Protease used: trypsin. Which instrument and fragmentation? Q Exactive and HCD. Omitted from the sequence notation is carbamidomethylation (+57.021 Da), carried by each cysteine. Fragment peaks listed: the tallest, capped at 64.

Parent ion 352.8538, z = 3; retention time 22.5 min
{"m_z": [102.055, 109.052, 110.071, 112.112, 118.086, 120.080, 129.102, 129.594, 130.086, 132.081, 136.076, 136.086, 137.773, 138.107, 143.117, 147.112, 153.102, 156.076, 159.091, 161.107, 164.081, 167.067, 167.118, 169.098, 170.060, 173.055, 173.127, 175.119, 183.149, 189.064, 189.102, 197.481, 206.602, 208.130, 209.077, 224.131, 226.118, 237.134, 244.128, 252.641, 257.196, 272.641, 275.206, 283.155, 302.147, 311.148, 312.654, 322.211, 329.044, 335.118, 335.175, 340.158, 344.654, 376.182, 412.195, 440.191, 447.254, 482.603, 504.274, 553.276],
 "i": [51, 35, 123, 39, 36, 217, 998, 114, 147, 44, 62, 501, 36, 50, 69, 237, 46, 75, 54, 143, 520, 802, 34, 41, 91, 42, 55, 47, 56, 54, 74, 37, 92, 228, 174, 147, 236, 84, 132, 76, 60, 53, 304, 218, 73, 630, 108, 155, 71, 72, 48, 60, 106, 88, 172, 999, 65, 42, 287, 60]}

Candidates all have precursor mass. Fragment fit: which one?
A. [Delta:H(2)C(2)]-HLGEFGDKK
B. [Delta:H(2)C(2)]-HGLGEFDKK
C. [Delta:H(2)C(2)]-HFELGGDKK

C fits best. Matched b and y ion counts: 6 for A, 4 for B and 12 for C.

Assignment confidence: probable
What each peak is:
  102.055 imm(E)
  110.071 imm(H)
  120.080 imm(F)
  129.102 y1-H2O
  129.594 y2-NH3²⁺
  130.086 y1-NH3
  136.086 a1
  138.107 y2²⁺
  147.112 y1
  156.076 b2²⁺
  164.081 b1
  173.055 internal GD
  224.131 y4²⁺
  244.128 y5-NH3²⁺
  252.641 y5²⁺
  257.196 y2-H2O
  275.206 y2
  283.155 a2
  311.148 b2
  412.195 a3
  440.191 b3
  447.254 y4
  504.274 y5
  553.276 b4